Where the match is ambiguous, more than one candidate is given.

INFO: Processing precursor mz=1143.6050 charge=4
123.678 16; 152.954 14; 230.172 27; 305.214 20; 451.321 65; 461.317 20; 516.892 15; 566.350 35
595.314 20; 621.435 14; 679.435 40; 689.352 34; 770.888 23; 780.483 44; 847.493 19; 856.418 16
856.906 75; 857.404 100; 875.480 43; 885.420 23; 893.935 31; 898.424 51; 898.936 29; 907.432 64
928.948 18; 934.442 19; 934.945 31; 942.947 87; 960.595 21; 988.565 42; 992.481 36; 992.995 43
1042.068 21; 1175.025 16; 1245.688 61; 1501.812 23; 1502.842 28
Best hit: [+304.2071]-RPGASQAGC[+57.0215]TSYGDTAVVPSEEK[+304.2071]LPSSYSSLTLDK[+304.2071] 0.90
Modifications: a TMTpro tag on the N-terminus, carbamidomethylation on C9, a TMTpro tag on K23 and a TMTpro tag on K35; Calculated monoisotopic mass: 4570.3683 Da; Precursor mass error: +4.9 ppm; Intensity explained: 68%; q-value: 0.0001; From protein: Rho GTPase-activating protein 32 (Arhgap32, Q811P8); Species: Mus musculus; Neutral mass: 4570.391 Da; Order taken from the database: P2-C9, T10-S11, G13-D14, V18-L24, P25-L31
Interpreted peaks:
- b14 2+ iso1, 857.404
- b16 2+, 942.947
- b14 2+, 856.906
- y1, 451.321
- b15 2+, 907.432
- b15-H2O 2+, 898.424
- y4, 780.483
- internal-PSEEK[+304.2071], 875.480
- internal-PSEEK[+304.2071]L, 988.565
- y3, 679.435
- b17 2+, 992.481
- y2, 566.350
- b11 2+, 689.352
- b16-NH3 2+ iso1, 934.945
- y11, 1501.812
- b12 2+, 770.888
- b9 2+, 595.314
- whole tag, 305.214
- b1, 461.317
- b16-NH3 2+, 934.442

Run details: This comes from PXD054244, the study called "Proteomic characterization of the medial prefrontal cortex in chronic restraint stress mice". The sample material stems from Mus musculus. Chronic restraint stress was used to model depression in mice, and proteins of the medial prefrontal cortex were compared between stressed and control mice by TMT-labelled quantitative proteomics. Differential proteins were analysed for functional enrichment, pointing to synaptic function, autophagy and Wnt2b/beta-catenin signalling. Sample conditions: material: medial prefrontal cortex. Peptides were generated by digestion with trypsin. MS/MS acquired on Orbitrap Fusion Lumos.